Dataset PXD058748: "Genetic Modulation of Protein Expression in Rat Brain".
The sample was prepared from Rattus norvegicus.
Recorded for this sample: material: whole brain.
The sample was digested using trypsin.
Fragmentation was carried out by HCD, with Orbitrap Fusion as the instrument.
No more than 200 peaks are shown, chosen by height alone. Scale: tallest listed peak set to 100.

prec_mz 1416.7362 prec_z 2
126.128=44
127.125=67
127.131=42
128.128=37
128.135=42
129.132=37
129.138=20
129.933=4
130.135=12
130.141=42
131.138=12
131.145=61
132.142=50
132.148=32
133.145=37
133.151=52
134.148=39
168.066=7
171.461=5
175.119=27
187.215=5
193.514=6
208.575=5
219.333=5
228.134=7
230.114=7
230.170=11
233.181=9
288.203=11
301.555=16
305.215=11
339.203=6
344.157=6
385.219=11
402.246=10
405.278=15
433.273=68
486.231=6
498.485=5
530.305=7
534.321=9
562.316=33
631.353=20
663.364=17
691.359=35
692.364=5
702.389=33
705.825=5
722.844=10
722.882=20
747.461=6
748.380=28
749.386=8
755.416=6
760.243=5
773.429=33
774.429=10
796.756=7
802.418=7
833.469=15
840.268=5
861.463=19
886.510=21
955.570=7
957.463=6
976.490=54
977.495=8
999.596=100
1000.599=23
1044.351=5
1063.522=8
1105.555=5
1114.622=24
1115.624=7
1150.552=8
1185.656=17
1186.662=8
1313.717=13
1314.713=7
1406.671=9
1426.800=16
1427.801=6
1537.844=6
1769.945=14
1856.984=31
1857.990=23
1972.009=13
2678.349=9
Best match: (tmtpro)-QEEGLDSSQQLQADILAATQNLR [confident]
Chemical formula: C112[13C]7H199N33[15N]2O44
Precursor mass error: -0.3 ppm
Backbone bonds with an ion: 21 of 22
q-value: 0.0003
Source protein: Transmembrane protein 119 (Tmem119, A6J222)
Observed mass: 2831.458 Da
Peaks accounted for:
126.128,reporter
127.125,reporter
127.131,reporter
128.128,reporter
128.135,reporter
129.132,reporter
129.138,reporter
130.135,reporter
130.141,reporter
131.138,reporter
131.145,reporter
132.142,reporter
132.148,reporter
133.145,reporter
133.151,reporter
134.148,reporter
175.119,y1
228.134,int NL
230.114,int TQ
288.203,y2
305.215,cleaved tag
344.157,int SQQ
385.219,y3-NH3
402.246,y3
405.278,a1
433.273,b1
530.305,y4
534.321,a2
562.316,b2
631.353,y5
663.364,a3
691.359,b3
692.364,b3 M+1
702.389,y6
748.380,b4
749.386,b4 M+1
755.416,y7-H2O
773.429,y7
774.429,y7 M+1
833.469,a5
861.463,b5
886.510,y8
976.490,b6
977.495,b6 M+1
999.596,y9
1000.599,y9 M+1
1063.522,b7
1114.622,y10
1115.624,y10 M+1
1150.552,b8
1185.656,y11
1186.662,y11 M+1
1313.717,y12
1314.713,y12 M+1
1406.671,b10
1426.800,y13
1427.801,y13 M+1
1537.844,y14-NH3
1769.945,y16
1856.984,y17
1857.990,y17 M+1
1972.009,y18